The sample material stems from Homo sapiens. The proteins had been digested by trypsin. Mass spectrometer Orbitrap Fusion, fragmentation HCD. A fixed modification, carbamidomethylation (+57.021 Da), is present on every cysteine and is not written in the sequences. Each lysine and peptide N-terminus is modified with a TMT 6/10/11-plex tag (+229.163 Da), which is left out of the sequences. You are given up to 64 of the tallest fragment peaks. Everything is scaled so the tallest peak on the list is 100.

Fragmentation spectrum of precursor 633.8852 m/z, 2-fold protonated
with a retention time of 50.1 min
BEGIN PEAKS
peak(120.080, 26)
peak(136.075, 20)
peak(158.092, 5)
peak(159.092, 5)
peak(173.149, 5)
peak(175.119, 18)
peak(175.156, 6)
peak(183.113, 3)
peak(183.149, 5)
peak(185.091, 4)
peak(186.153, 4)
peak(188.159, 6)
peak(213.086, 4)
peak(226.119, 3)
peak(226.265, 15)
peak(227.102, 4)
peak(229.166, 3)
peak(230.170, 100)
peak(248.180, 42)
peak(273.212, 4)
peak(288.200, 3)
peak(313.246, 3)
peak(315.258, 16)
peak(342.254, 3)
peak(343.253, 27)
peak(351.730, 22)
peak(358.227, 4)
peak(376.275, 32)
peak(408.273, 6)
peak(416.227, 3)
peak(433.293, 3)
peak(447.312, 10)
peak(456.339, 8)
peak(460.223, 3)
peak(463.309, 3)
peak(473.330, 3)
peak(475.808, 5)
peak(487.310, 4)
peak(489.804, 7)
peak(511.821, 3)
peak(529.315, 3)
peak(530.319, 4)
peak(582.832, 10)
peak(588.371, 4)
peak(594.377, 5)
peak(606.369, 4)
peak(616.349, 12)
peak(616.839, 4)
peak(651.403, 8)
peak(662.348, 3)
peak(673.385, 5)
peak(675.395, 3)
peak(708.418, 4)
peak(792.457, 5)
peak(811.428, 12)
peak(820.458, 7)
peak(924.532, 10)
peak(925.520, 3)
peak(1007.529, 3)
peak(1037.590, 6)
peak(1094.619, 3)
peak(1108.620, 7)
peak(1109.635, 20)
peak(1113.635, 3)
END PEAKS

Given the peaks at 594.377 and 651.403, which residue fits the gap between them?
Between the peaks lies a gap of 57.026, matching glycine (G), for which the residue mass is 57.021.

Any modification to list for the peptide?
Modifications to report: none.

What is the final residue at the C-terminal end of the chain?
Residue: lysine (K).

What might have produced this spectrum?
#1 LLCGFAK - confident, 99%

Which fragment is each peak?
120.080 [immonium F]; 230.170 [whole tag]; 315.258 [a1]; 343.253 [b1]; 376.275 [y1]; 447.312 [y2]; 456.339 [b2]; 588.371 [a3]; 594.377 [y3]; 651.403 [y4]; 673.385 [b4]; 792.457 [a5]; 811.428 [y5]; 820.458 [b5]; 924.532 [y6]

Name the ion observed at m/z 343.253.
Identity of m/z 343.253: b1 - the first residue (L), charge 1+.

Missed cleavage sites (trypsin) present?
No site was missed.